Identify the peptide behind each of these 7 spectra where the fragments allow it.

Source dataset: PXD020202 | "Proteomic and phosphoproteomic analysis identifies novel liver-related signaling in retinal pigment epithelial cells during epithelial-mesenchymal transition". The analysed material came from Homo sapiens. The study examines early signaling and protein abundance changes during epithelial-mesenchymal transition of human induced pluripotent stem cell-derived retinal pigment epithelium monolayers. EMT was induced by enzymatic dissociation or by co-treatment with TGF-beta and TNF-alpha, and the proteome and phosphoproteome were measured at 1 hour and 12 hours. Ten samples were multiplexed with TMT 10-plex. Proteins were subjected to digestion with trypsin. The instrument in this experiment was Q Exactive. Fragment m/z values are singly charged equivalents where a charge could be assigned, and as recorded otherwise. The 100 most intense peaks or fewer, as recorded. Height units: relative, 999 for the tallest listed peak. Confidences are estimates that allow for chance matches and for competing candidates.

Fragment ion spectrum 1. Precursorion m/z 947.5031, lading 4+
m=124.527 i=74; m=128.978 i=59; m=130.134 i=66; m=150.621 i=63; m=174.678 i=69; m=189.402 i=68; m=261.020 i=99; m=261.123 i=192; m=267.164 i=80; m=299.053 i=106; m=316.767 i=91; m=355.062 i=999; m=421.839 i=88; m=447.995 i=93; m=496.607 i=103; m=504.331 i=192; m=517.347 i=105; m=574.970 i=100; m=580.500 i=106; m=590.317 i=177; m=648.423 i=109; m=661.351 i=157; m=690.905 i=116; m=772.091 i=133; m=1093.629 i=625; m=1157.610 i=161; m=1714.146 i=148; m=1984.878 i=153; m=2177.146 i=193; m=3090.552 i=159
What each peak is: 504.331 -> y2, 1157.610 -> y7, 590.317 -> b4, 661.351 -> b5, 1093.629 -> y7-CH4SO, 130.134 -> reporter
Leading candidate: [TMT6plex]-AAM[Oxidation]AAAQSGTPGPVFVELPVDVLYPYFM[Oxidation]VQK[TMT6plex] (60%)

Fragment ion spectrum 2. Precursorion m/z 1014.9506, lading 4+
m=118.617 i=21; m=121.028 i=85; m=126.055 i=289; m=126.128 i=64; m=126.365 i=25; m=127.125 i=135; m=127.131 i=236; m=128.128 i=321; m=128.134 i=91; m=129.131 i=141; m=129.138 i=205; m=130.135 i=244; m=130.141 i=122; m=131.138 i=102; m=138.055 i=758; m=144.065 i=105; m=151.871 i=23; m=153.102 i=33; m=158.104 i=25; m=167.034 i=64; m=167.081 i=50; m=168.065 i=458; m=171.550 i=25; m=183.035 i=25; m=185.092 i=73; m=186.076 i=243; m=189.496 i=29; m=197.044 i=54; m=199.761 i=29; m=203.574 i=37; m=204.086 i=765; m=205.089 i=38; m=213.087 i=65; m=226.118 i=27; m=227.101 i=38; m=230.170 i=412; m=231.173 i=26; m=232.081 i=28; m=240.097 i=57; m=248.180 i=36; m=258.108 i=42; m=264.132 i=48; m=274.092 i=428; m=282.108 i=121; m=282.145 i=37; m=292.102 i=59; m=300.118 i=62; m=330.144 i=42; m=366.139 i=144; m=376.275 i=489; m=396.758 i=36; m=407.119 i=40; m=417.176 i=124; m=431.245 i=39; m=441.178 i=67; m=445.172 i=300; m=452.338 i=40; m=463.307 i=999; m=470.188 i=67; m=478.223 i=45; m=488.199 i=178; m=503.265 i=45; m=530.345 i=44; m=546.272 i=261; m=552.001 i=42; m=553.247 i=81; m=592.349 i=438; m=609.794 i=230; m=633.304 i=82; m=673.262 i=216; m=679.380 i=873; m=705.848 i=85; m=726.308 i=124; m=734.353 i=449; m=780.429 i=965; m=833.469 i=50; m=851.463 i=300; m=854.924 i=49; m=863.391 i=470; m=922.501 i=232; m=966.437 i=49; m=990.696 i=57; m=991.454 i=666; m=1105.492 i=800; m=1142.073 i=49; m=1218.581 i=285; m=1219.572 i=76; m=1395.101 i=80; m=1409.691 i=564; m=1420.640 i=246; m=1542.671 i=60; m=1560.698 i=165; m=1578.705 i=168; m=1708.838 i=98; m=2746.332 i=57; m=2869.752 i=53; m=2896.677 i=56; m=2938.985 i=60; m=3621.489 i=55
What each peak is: 376.275 -> y1, 463.307 -> y2, 592.349 -> y3, 679.380 -> y4, 780.429 -> y5, 851.463 -> y6, 922.501 -> y7, 1409.691 -> y12, 1708.838 -> y15, 854.924 -> y15++, 431.245 -> b2, 546.272 -> b3, 633.304 -> b4, 734.353 -> b5, 863.391 -> b6, 991.454 -> b7, 1105.492 -> b8, 1218.581 -> b9, 1420.640 -> b11, 1578.705 -> b13, 1560.698 -> b13-H2O, 167.081 -> internal PS-H2O, 185.092 -> internal PS, 213.087 -> internal PD, 240.097 -> internal EQ-H2O, 258.108 -> internal EQ, 441.178 -> internal PMPD, 488.199 -> internal PSSTD, 230.170 -> intact tag, 126.128 -> reporter, 127.125 -> reporter, 127.131 -> reporter, 128.128 -> reporter, 128.134 -> reporter, 129.131 -> reporter, 129.138 -> reporter, 130.135 -> reporter, 130.141 -> reporter, 131.138 -> reporter, 231.173 -> intact tag isotope
Leading candidate: [TMT6plex]-SNDSTEQNLSDGTPMPDS[Phospho]YPTTPSSTDAATSESK[TMT6plex] (55%); [TMT6plex]-SNDSTEQNLSDGTPMPDSY[Phospho]PTTPSSTDAATSESK[TMT6plex] (25%); [TMT6plex]-SNDSTEQNLSDGT[Phospho]PMPDSYPTTPSSTDAATSESK[TMT6plex] (10%)
The doubt is over which residue is modified.

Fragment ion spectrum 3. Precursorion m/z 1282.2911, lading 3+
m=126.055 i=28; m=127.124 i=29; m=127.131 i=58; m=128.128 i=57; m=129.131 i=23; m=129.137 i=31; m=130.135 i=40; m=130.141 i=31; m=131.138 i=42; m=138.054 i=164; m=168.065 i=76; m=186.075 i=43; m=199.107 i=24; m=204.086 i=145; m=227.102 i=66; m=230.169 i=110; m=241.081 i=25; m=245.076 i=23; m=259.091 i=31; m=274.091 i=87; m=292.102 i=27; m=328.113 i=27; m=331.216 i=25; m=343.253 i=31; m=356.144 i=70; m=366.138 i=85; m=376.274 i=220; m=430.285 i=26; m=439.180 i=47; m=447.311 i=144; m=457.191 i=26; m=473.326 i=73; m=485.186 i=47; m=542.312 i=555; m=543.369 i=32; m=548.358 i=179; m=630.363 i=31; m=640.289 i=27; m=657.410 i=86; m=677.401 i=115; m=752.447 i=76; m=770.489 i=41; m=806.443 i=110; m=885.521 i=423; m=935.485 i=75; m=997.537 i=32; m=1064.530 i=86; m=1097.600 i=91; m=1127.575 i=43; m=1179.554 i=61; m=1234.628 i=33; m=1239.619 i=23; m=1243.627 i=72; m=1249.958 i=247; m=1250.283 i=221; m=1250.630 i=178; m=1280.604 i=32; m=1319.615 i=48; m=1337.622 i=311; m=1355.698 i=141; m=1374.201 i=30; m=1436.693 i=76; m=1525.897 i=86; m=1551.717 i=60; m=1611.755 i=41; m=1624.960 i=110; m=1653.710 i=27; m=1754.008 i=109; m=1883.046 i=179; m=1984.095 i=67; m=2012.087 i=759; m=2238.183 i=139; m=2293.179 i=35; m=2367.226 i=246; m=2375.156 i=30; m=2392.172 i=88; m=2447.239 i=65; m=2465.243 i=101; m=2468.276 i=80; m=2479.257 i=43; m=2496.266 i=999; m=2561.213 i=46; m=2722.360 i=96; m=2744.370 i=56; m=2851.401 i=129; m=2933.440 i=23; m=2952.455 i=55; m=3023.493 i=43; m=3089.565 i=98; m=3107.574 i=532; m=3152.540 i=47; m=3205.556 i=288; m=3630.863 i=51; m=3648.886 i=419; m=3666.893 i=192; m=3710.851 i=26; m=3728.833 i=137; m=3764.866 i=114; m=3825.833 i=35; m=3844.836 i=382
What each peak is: 376.274 -> y1, 752.447 -> y5, 1355.698 -> y10, 1280.604 -> y20++, 3205.556 -> y27, 331.216 -> b1, 640.289 -> b3, 3107.574 -> y27-H3PO4, 542.312 -> b3-H3PO4, 2392.172 -> b20-H3PO4, 3844.836 -> precursor, 230.169 -> intact tag, 127.124 -> reporter, 127.131 -> reporter, 128.128 -> reporter, 129.131 -> reporter, 129.137 -> reporter, 130.135 -> reporter, 130.141 -> reporter, 131.138 -> reporter
Leading candidate: [TMT6plex]-TQT[Phospho]PPVSPAPQPTEERLPSS[Phospho]PVYEDAASFK[TMT6plex] (45%); [TMT6plex]-TQT[Phospho]PPVS[Phospho]PAPQPTEERLPSSPVYEDAASFK[TMT6plex] (30%); [TMT6plex]-TQT[Phospho]PPVSPAPQPTEERLPS[Phospho]SPVYEDAASFK[TMT6plex] (5%)
The doubt is over which residue is modified.

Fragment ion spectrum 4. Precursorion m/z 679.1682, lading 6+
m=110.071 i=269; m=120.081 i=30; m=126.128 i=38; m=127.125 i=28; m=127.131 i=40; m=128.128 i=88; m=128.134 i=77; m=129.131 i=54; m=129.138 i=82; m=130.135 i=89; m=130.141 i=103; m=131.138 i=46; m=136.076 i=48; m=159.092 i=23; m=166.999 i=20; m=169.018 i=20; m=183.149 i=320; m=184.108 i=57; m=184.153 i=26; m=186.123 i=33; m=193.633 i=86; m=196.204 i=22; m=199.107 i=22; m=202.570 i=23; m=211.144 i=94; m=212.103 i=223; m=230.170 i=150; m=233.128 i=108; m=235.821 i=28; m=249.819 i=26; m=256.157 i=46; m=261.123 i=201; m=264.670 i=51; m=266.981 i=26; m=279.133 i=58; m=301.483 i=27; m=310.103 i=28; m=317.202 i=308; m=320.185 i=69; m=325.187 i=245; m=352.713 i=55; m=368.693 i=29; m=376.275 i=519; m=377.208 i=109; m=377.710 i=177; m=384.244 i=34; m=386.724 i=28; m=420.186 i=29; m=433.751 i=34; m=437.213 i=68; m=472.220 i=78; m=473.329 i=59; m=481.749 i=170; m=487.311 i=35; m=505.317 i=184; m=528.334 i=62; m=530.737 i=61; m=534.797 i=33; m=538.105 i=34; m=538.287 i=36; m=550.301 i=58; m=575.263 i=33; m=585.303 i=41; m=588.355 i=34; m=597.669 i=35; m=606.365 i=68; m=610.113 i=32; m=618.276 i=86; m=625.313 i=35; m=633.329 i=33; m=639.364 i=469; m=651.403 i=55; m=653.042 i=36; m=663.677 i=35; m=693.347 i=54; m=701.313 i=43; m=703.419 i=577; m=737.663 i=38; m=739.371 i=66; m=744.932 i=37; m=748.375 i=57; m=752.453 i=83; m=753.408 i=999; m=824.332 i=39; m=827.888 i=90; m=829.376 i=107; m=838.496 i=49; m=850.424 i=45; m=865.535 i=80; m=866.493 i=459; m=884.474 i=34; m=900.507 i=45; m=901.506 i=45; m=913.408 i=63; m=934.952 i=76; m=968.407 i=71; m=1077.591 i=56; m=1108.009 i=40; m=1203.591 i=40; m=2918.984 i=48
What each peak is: 376.275 -> y1, 505.317 -> y2, 606.365 -> y3, 703.419 -> y4, 317.202 -> b1, 639.364 -> b4, 753.408 -> b5, 866.493 -> b6, 1077.591 -> b8, 487.311 -> y2-H2O, 588.355 -> y3-H2O, 386.724 -> y5-H3PO4++, 827.888 -> y13-H3PO4++, 838.496 -> a6, 183.149 -> internal IP-CO, 184.108 -> internal PN-CO, 199.107 -> internal PT, 211.144 -> internal IP, 212.103 -> internal PN, 233.128 -> internal PY-CO, 261.123 -> internal PY, 325.187 -> internal NIP, 437.213 -> internal PPQN, 472.220 -> internal PNPY, 550.301 -> internal PPQNI, 585.303 -> internal PNPYL, 618.276 -> internal PYLED, 110.071 -> imm(H), 136.076 -> imm(Y), 230.170 -> intact tag, 126.128 -> reporter, 127.125 -> reporter, 127.131 -> reporter, 128.128 -> reporter, 128.134 -> reporter, 129.131 -> reporter, 129.138 -> reporter, 130.135 -> reporter, 130.141 -> reporter, 131.138 -> reporter, 184.153 -> internal IP-CO isotope
Leading candidate: [TMT6plex]-SPPQNIPNPYLEDTVPINVC[Carbamidomethyl]GGHSQQQS[Phospho]PTEK[TMT6plex] (90%)

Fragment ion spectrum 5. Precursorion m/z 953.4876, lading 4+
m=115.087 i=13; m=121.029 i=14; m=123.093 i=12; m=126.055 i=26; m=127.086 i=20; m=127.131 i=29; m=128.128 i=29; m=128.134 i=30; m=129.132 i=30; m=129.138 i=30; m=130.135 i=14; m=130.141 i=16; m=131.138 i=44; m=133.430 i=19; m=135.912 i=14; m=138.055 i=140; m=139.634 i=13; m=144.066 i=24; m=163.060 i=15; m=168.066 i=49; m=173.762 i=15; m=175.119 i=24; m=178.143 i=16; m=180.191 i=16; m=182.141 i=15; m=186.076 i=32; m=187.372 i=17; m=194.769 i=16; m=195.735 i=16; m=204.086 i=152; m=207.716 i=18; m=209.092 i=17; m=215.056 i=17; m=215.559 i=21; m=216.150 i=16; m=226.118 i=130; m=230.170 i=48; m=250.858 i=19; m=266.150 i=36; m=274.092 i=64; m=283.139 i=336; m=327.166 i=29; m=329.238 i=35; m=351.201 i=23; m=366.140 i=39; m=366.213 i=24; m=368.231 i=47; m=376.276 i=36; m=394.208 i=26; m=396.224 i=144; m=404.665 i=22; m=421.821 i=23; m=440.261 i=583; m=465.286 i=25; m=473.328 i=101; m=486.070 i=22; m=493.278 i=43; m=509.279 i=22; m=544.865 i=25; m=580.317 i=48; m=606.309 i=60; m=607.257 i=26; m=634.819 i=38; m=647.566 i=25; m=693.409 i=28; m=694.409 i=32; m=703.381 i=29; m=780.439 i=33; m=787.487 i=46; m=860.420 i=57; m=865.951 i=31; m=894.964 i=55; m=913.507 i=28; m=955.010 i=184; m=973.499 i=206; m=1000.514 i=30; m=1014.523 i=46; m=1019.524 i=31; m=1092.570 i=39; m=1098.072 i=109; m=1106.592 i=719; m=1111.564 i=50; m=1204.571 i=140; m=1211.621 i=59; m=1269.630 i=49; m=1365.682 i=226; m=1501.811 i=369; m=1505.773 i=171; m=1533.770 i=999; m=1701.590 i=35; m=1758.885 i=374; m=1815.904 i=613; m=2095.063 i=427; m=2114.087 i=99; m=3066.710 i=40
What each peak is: 175.119 -> y1, 440.261 -> y4, 607.257 -> y5, 1204.571 -> y11, 329.238 -> b1, 860.420 -> b6, 973.499 -> b7, 606.309 -> b9++, 634.819 -> b10++, 1365.682 -> b11, 1533.770 -> b13, 1758.885 -> b15, 1815.904 -> b16, 509.279 -> y5-H3PO4, 580.317 -> y6-H3PO4, 693.409 -> y7-H3PO4, 780.439 -> y8-H3PO4, 1501.811 -> y15-H3PO4, 2095.063 -> b19-H2O, 1505.773 -> a13, 226.118 -> internal PQ, 266.150 -> internal PPA, 283.139 -> internal PQG, 327.166 -> internal PTQ, 394.208 -> internal PAPQ, 396.224 -> internal QGPL, 493.278 -> internal PQGPL, 230.170 -> intact tag, 127.131 -> reporter, 128.128 -> reporter, 128.134 -> reporter, 129.132 -> reporter, 129.138 -> reporter, 130.135 -> reporter, 130.141 -> reporter, 131.138 -> reporter
Leading candidate: [TMT6plex]-VSGEEELHTGPPAPQGPLSVPQGLPTQSLAS[Phospho]PPAR (99%)

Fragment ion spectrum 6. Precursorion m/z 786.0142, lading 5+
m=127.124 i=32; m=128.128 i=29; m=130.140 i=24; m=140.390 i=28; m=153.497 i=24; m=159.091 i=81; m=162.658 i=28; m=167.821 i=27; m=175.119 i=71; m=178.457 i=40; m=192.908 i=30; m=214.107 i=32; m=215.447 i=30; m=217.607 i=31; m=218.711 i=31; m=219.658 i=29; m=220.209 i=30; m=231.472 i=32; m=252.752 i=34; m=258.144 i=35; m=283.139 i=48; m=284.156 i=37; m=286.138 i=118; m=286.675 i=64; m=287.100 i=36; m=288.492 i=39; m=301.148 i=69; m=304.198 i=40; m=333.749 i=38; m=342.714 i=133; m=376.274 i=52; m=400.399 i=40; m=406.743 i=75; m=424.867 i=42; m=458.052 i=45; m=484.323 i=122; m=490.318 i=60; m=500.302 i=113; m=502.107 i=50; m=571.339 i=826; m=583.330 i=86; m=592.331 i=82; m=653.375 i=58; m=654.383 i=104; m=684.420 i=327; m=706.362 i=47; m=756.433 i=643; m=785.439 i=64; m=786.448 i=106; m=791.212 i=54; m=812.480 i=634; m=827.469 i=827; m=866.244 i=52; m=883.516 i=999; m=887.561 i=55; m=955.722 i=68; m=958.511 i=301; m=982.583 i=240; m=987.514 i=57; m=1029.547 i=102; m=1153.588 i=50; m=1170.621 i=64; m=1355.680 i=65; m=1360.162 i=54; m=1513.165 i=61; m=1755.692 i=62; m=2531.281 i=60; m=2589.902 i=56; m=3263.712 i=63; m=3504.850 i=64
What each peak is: 175.119 -> y1, 484.323 -> y4, 756.433 -> y7, 827.469 -> y8, 958.511 -> y9, 1029.547 -> y10, 500.302 -> b3, 571.339 -> b4, 684.420 -> b5, 812.480 -> b6, 883.516 -> b7, 982.583 -> b8, 283.139 -> internal VNS-H2O, 286.138 -> internal AVD, 301.148 -> internal VNS, 127.124 -> reporter, 128.128 -> reporter, 130.140 -> reporter
Leading candidate: [TMT6plex]-AQAALQAVNSVQSGNLALAASAAAVDAGM[Oxidation]AMAGQSPVLR (90%)

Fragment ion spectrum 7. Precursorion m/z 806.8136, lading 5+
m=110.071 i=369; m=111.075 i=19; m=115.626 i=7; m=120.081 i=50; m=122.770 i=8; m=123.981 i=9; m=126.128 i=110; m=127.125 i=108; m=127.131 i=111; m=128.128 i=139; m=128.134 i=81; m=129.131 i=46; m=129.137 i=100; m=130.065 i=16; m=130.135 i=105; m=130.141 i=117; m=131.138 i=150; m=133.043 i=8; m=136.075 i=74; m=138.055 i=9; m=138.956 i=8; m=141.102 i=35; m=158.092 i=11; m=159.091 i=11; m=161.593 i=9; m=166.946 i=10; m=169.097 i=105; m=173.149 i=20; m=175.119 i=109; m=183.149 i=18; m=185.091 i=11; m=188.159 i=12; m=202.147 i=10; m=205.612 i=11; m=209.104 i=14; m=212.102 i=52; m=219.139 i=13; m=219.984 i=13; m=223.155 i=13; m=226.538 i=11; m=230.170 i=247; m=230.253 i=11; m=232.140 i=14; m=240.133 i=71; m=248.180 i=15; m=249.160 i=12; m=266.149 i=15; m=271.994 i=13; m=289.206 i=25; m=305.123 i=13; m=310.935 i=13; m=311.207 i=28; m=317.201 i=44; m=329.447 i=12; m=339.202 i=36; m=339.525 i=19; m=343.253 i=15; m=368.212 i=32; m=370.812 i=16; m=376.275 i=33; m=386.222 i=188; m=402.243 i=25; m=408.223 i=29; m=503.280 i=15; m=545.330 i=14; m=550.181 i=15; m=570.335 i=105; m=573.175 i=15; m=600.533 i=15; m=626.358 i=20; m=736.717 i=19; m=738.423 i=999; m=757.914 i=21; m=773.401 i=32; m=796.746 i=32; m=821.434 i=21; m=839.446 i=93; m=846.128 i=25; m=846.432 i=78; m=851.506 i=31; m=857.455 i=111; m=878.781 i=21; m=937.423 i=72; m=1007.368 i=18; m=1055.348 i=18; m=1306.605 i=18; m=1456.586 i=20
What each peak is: 175.119 -> y1, 232.140 -> y2, 402.243 -> y4, 570.335 -> y6, 738.423 -> y8, 851.506 -> y9, 317.201 -> b1, 937.423 -> b6, 158.092 -> y1-NH3, 386.222 -> b2-H3PO4, 839.446 -> b6-H3PO4, 289.206 -> a1, 141.102 -> internal PA-CO, 169.097 -> internal PA, 209.104 -> internal AH, 240.133 -> internal APA, 266.149 -> internal PAP, 339.202 -> internal PQL, 408.223 -> internal PAPAA, 110.071 -> imm(H), 230.170 -> intact tag, 126.128 -> reporter, 127.125 -> reporter, 127.131 -> reporter, 128.128 -> reporter, 128.134 -> reporter, 129.131 -> reporter, 129.137 -> reporter, 130.135 -> reporter, 130.141 -> reporter, 131.138 -> reporter, 111.075 -> imm(H) isotope
Leading candidate: [TMT6plex]-SS[Phospho]PQLDPLRK[TMT6plex]S[Phospho]PTMEQAVQTASAHLPAPAAVGR (40%); [TMT6plex]-SS[Phospho]PQLDPLRK[TMT6plex]SPTMEQAVQTAS[Phospho]AHLPAPAAVGR (25%); [TMT6plex]-SS[Phospho]PQLDPLRK[TMT6plex]SPTMEQAVQT[Phospho]ASAHLPAPAAVGR (10%); [TMT6plex]-SS[Phospho]PQLDPLRK[TMT6plex]SPT[Phospho]MEQAVQTASAHLPAPAAVGR (10%)
The doubt is over which residue is modified.